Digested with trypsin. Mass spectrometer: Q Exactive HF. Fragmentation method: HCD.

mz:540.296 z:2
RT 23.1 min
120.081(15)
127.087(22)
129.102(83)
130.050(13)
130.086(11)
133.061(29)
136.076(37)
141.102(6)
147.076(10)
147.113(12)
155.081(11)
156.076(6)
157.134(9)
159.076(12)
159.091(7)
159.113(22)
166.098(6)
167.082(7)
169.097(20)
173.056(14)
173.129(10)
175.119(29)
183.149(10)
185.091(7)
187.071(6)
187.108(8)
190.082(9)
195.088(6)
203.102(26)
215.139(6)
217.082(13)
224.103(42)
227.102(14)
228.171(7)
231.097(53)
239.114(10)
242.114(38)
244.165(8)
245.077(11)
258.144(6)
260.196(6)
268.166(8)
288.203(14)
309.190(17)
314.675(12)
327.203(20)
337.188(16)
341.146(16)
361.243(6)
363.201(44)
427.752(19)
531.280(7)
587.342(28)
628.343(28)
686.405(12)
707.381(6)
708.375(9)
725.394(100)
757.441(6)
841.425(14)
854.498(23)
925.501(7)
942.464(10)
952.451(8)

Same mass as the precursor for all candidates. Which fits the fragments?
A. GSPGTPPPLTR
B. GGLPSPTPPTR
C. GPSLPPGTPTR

Candidate C.

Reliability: confident
Marked peaks: 175.119 [y(1)]; 628.343 [y(6)]; 314.675 [y(6)++]; 725.394 [y(7)]; 363.201 [y(7)++]; 155.081 [b(2)]; 242.114 [b(3)]; 224.103 [b(3)-H2O]; 337.188 [b(4)-H2O]; 127.087 [a(2)]